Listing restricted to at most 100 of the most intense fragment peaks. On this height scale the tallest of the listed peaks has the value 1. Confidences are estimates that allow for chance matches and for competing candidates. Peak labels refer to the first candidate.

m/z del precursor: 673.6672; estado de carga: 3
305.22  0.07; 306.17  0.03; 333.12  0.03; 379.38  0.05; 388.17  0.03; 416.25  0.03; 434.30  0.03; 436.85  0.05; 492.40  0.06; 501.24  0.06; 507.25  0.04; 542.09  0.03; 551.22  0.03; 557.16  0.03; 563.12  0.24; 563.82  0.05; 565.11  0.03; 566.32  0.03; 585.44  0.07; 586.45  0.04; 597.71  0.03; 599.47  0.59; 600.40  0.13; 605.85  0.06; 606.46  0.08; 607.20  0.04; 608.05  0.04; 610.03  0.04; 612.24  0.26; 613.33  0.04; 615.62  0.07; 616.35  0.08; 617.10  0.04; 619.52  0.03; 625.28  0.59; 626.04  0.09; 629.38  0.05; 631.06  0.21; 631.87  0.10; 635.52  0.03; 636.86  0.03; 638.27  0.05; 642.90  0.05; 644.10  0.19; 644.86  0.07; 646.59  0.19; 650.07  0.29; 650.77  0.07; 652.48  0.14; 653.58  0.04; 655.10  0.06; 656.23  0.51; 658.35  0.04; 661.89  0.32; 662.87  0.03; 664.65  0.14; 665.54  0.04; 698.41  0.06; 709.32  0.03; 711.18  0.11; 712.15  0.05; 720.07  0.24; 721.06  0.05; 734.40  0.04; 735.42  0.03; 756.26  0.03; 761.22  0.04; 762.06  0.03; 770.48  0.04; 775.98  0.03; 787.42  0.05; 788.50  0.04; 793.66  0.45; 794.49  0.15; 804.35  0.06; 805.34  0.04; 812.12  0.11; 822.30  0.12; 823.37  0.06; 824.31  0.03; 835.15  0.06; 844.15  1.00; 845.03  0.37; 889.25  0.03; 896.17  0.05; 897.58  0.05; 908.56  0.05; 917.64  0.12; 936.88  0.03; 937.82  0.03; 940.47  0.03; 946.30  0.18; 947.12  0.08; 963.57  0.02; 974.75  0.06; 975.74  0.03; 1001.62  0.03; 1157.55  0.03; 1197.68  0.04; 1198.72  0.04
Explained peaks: 629.38: y5, 1197.68: y10, 599.47: y10^2, 656.23: y11^2 +L, 720.07: y12^2 +Q, 793.66: y13^2 +M[Oxidation], 844.15: y14^2 +T, 917.64: y15^2 +F, 946.30: y16^2 +G, 631.06: y16^3, 650.07: y17^3 +G, 333.12: b4, 434.30: b5 +T, 709.32: b7 +M[Oxidation]Q, 822.30: b8 +L, 563.12: y14^3 or b6-H2O, 612.24: y15^3 or y5-NH3, 823.37: b8 13C, 1198.72: y10 13C
Possible sequences:
* AGGFTM[Oxidation]QLPVEDKFYATK, probability 0.99
Mods: oxidation on M6 | Elemental formula: C92H139N21O28S | Precursor error: -1.1 ppm | Bonds covered: 9 of 17 | Neutral mass: 2017.980 Da | Order not shown by the fragments: P9-K13, F14-K18

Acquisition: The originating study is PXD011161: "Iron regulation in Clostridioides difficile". Sample source (organism): Clostridioides difficile 050-P50-2011. Conditions of this sample: material: cells (cytoplasmic proteome); genotype: wild type; treatment: low iron; dose: 0.2 µM iron; time: exponential growth phase; medium: Clostridium difficile minimal medium (CDMM). Proteolysis was carried out with trypsin. Spectra were acquired by CID fragmentation; the instrument was LTQ Orbitrap Elite. Low-resolution MS/MS; allow 0.5 m/z on fragment masses.